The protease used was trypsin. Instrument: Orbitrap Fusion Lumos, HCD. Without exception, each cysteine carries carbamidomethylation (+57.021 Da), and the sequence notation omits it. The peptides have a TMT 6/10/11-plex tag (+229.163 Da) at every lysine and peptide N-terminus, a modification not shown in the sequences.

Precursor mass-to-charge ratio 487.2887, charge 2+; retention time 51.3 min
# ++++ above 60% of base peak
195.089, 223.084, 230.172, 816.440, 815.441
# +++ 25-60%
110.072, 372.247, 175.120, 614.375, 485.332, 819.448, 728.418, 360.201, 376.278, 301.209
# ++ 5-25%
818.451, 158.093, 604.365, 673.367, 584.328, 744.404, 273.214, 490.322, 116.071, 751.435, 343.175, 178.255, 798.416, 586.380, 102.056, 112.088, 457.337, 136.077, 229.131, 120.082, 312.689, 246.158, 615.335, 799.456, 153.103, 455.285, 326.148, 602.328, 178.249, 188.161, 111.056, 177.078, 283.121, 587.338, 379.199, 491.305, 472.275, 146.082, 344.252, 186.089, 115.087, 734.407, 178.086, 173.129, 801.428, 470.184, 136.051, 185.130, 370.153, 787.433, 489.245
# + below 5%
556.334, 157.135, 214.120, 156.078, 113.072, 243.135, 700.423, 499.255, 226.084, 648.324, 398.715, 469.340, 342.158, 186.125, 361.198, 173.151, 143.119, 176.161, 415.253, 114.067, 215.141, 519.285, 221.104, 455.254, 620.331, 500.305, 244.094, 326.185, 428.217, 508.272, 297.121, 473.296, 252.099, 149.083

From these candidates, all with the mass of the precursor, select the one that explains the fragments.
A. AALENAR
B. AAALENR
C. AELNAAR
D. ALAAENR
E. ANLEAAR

Option A: AALENAR. Compare the matched b and y ions: 12 for A, 6 for B, 6 for C, 6 for D and 7 for E.

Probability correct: 0.99
Peak labels: 102.06 E immonium, 112.09 R-NH3 immonium, 158.09 y1-NH3, 175.12 y1, 229.13 y2-NH3, 230.17 intact tag, 246.16 y2, 273.21 a1, 301.21 b1, 343.18 y3-NH3, 344.25 a2, 360.20 y3, 372.25 b2, 428.22 int ALEN, 457.34 a3, 485.33 b3, 489.25 y4, 586.38 a4, 602.33 y5, 614.38 b4, 673.37 y6, 700.42 a5, 728.42 b5, 799.46 b6